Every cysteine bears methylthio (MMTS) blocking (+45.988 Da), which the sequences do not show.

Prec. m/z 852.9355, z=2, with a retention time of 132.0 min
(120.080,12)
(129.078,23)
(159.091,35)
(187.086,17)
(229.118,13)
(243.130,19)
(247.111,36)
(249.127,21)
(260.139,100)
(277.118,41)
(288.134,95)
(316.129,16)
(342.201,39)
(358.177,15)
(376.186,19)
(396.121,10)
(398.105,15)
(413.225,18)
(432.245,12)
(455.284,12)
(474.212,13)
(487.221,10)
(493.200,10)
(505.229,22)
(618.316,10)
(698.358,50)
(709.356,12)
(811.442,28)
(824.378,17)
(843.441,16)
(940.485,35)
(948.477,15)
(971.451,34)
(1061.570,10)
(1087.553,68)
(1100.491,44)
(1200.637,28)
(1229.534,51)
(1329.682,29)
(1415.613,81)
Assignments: [(1087.553, "y_9"), (698.358, "y_6"), (277.118, "b_2"), (342.201, "int VEL"), (940.485, "y_8"), (1329.682, "y_11"), (811.442, "y_7"), (1200.637, "y_10"), (505.229, "b_4"), (376.186, "b_3"), (413.225, "y_3"), (358.177, "b_3-H2O"), (120.080, "imm F"), (618.316, "b_5"), (487.221, "b_4-H2O")]
Leading candidate: EFVELFEIGLDHTR, probability 99%
Molecular formula: C78H117N19O24 | Monoisotopic mass: 1703.8519 Da | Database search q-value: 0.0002 | Species: Heligmosomoides polygyrus | Precursor neutral mass: 1703.856 Da | Stretches of unproven order: E1-F2, G9-D11, H12-R14

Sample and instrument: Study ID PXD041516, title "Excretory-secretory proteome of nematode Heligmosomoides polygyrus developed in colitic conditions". The sample was taken from Heligmosomoides polygyrus bakeri. Sample details: material: excretory-secretory products; time: L4 stage (6 days post infection). Protease for the digest: trypsin. MS instrument: LTQ Orbitrap Elite.